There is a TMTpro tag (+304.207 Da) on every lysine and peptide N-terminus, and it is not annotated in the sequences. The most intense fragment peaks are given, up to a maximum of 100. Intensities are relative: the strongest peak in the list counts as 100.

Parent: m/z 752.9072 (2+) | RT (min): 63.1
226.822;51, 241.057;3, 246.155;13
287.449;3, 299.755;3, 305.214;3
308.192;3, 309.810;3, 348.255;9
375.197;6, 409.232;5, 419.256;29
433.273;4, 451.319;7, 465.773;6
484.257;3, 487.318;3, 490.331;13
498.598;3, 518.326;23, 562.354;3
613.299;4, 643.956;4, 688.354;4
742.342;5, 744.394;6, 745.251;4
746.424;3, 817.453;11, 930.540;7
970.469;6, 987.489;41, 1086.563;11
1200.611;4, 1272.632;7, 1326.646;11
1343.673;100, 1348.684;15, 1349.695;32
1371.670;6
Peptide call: NVPMALAEEAR, probability 0.99
Modifications: only the fixed ones; Explained intensity: 38%; Bonds covered: 7 of 10; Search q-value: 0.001; Source protein: DNA primase (dnaG, Q6MR58); Order not fixed by the main ion series: P3-M4, A7-E8, A10-R11
Interpreted peaks: 246.155 (y2) | 375.197 (y3) | 688.354 (y6) | 987.489 (y9) | 1086.563 (y10) | 419.256 (b1) | 518.326 (b2) | 746.424 (b4) | 817.453 (b5) | 930.540 (b6) | 970.469 (y9-NH3) | 490.331 (a2) | 744.394 (precursor-NH3^2) | 484.257 (int(PMALA)) | 613.299 (int(PMALAE)) | 305.214 (cleaved tag)

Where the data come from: Origin (species): Bdellovibrio bacteriovorus HD100. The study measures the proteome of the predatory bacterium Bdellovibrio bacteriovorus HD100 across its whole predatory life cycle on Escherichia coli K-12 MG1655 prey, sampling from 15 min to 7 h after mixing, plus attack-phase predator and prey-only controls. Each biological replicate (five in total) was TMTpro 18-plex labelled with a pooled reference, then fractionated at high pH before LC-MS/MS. Sample details: strain: HD100 and K-12 MG1655; material: cell pellet; genotype: wild type; medium: Ca/HEPES buffer. The protease used was trypsin. Mass spectrometer used: Orbitrap Fusion Lumos.